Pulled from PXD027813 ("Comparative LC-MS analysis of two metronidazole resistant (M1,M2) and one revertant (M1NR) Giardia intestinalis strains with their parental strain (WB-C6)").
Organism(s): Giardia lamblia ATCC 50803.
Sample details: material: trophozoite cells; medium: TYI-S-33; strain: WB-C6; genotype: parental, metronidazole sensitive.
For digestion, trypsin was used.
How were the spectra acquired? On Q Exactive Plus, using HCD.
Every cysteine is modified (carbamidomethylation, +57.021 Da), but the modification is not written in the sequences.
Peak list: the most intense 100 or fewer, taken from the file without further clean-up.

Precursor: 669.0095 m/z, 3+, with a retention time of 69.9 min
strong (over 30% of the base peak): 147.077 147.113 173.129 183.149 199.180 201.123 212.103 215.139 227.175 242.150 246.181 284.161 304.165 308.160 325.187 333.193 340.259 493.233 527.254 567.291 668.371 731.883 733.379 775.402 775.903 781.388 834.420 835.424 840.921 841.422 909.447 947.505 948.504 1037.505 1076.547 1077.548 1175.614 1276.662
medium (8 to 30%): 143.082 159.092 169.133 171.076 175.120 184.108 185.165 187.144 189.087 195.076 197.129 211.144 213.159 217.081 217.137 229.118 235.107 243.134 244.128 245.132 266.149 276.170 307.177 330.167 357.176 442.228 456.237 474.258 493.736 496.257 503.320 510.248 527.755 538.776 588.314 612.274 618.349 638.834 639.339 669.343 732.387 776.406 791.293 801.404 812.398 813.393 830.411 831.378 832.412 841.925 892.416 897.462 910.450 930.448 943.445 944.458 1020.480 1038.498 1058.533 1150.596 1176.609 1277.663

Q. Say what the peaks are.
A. y1 +K at 147.113, y2 +V at 246.181, y4 +KE at 503.320, y5 +D at 618.349, y6 +D at 733.379, y7 +T at 834.420, y8 +L at 947.505, y8^2 at 474.258, y9 +E at 1076.547, y9^2 at 538.776, y10 +V at 1175.614, y10^2 at 588.314, y11 +T at 1276.662, y11^2 at 638.834, y13^2 +SV at 731.883, y14^2 +S at 775.402, y15^2 +M at 840.921, y16^2 +I at 897.462, b2 +NP at 212.103, b3 +I at 325.187, b8 at 830.411, b10 +VE at 1058.533, y15-NH3^2 at 832.412, b2-NH3 at 195.076, b3-H2O at 307.177, b3-NH3 at 308.160, b6-H2O at 612.274, b8-H2O at 812.398, a2 at 184.108, internal-VT-CO at 173.129, internal-PI-CO at 183.149, internal-LT-CO at 187.144, internal-TD-CO at 189.087, internal-LT-H2O at 197.129, internal-VT at 201.123, internal-PI at 211.144, internal-LT at 215.139, internal-TD at 217.081, internal-IM-CO at 217.137, internal-VE at 229.118, internal-EL at 243.134, internal-DK at 244.128, internal-IM at 245.132, internal-TVE at 330.167, y11^2 M+1 at 639.339, y13^2 M+1 at 732.387, y14^2 M+1 at 775.903, y14^2 M+2 at 776.406, y7 M+1 at 835.424, y15^2 M+1 at 841.422, y15^2 M+2 at 841.925, y8 M+1 at 948.504, y9 M+1 at 1077.548, y10 M+1 at 1176.609, y11 M+1 at 1277.663

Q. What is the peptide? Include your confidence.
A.
1. NPIMSSVTVELTDDKEVK, 0.99

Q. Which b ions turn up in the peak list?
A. b2, b3, b8 and b10.

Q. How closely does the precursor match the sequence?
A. m/z calculated: 669.0101. Resulting error: -0.9 ppm.